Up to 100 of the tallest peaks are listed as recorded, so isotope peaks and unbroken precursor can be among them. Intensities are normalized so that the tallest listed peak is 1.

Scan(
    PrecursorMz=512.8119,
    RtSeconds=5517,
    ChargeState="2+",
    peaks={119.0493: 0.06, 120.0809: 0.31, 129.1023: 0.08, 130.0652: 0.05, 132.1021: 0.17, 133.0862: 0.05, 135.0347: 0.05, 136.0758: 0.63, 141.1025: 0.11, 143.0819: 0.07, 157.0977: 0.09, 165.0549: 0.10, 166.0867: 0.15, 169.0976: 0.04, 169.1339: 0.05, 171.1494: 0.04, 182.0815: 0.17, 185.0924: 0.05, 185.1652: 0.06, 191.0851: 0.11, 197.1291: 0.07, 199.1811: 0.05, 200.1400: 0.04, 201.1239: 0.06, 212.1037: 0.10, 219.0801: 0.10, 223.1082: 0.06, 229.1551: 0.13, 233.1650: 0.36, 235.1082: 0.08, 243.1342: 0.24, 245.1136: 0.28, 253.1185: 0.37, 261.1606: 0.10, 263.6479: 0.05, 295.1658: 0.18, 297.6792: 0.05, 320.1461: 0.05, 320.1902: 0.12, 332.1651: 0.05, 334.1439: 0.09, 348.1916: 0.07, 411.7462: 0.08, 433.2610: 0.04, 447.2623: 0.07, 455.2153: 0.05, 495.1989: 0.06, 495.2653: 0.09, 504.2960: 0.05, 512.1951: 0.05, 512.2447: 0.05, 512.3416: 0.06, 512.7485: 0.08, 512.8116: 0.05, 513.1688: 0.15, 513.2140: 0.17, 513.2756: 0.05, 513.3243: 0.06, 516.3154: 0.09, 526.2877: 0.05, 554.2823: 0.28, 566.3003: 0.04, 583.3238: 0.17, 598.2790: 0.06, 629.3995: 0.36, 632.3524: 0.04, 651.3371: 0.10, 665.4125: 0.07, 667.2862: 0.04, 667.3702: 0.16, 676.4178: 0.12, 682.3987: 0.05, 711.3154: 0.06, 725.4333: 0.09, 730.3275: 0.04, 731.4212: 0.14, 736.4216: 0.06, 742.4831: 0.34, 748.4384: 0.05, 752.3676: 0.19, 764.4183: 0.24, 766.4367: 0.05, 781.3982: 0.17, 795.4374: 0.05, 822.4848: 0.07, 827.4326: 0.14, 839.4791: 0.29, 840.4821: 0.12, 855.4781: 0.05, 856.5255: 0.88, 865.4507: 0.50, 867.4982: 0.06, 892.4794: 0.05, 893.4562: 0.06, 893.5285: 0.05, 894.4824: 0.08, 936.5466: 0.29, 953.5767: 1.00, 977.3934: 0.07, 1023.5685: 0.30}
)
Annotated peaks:
- y8, 953.5767
- y7, 856.5255
- y5, 629.3995
- y6, 742.4831
- y8-NH3, 936.5466
- y2-H2O, 243.1342
- y1, 132.1021
- a2, 141.1025
- y4, 516.3154
- b6, 665.4125
- b8++, 447.2623
- precursor++, 512.8116
- b8, 893.5285
- precursor-NH3++, 504.2960
- b2, 169.0976
Call: APNLLRVEI, 0.99
Modified residues: none | Calculated mass: 1023.6077 Da | Error: +1.5 ppm | Explained intensity: 28% | Bonds covered: 7 of 8 | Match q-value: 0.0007 | Organism: Homo sapiens

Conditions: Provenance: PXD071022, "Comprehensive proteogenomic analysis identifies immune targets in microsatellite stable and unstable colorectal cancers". Taxon: Homo sapiens. Sample details: material: primary tumor tissue (colon); clinical group: colorectal adenocarcinoma; extract: HLA class I peptides (W6/32 immunoprecipitation). Was there a digestion step? No, the peptides were measured without protease treatment. The mass spectrometer was Orbitrap Ascend.